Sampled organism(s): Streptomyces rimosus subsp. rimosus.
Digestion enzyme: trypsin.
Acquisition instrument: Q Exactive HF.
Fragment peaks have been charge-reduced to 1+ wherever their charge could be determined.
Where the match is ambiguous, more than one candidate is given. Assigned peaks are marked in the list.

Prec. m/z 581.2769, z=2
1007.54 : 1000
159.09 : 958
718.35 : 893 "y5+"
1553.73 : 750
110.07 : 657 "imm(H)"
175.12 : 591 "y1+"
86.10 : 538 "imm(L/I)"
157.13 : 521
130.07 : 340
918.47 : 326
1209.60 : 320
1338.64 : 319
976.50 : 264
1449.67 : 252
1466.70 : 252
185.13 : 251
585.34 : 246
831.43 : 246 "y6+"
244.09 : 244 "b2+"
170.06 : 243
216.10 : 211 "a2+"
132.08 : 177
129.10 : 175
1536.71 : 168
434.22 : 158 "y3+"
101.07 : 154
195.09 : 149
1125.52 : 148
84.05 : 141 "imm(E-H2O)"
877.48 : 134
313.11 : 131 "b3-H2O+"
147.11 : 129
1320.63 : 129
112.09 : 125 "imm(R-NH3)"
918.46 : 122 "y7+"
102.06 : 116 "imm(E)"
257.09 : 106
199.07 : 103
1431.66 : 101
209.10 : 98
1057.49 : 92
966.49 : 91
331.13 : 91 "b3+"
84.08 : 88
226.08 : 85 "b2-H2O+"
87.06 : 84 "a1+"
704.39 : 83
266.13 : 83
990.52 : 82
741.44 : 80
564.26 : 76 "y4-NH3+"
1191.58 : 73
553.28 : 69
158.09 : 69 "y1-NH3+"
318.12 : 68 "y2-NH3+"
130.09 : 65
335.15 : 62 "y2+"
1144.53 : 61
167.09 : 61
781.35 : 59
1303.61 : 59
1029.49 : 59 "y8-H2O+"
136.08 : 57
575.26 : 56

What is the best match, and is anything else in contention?
NESLHFVC(cam)R
Match confidence: 99%

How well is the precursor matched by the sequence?
The m/z calculates to 581.2771, so the error is -0.4 ppm.